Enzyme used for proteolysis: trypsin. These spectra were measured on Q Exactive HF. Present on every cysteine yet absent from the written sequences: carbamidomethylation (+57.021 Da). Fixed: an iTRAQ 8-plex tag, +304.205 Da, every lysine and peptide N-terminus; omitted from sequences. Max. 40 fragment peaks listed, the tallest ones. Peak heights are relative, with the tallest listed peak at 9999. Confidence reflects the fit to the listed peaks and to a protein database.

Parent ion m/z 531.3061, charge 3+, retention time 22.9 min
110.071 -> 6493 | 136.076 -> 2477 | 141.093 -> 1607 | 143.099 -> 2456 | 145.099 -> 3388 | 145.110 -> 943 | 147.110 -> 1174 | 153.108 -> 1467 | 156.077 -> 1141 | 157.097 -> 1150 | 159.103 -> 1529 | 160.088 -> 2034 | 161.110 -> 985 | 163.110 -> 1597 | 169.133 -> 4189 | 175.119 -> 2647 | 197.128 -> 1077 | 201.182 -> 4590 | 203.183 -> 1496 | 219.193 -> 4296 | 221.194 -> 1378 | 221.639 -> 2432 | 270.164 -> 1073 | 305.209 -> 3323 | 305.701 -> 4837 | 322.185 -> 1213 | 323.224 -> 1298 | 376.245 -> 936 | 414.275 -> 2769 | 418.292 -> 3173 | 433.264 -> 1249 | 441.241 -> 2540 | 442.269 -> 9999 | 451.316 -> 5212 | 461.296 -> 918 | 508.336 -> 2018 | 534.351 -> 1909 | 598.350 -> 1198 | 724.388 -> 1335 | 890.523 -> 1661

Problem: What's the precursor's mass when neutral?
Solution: 1590.896 Da; that is (m/z − 1.00728) times 3.

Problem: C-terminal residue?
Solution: Residue: lysine (K).

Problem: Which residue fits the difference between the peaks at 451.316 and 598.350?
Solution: The observed gap, 147.034, agrees with the residue mass of methionine (M) with oxidation, 147.035.

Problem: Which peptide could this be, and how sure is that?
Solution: HPVGGELM(ox)K
ID confidence: 0.99
Close rivals: none

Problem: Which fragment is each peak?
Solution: immonium H = 110.071, b1++ = 221.639, b2++ = 270.164, cleaved tag = 305.209, a1 = 414.275, b6++ = 441.241, b1 = 442.269, y1 = 451.316, y2-CH4SO = 534.351, y2 = 598.350, y6-CH4SO = 890.523

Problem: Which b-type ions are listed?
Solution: b1, b2 and b6.